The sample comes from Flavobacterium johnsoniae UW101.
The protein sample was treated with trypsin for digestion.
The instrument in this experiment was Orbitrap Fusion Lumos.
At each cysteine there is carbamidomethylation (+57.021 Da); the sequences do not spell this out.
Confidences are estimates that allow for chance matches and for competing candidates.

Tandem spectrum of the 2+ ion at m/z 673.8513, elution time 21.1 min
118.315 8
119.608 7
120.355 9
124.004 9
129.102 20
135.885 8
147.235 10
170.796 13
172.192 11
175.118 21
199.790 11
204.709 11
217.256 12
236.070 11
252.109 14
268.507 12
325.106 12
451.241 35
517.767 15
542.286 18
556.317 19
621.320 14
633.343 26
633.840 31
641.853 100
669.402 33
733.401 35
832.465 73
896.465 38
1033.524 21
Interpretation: KANHYLAQM(ox)VR
ID confidence: 90%
Theoretical neutral mass: 1345.6925 Da; Precursor mass error: -3.3 ppm; Intensity explained: 57%; Cleavages seen: 4 of 10; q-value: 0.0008; Protein match: Peptidase (Fjoh_1097, A5FKZ1); Protein's organism: Flavobacterium johnsoniae; Observed mass: 1345.688 Da; Stretches of unproven order: K1-N3, L6-V10
Ion assignments: 175.118 is y1; 733.401 is y6; 896.465 is y7; 1033.524 is y8; 451.241 is b4; 556.317 is y5-CH4SO; 669.402 is y6-CH4SO; 832.465 is y7-CH4SO; 641.853 is parent-CH4SO^2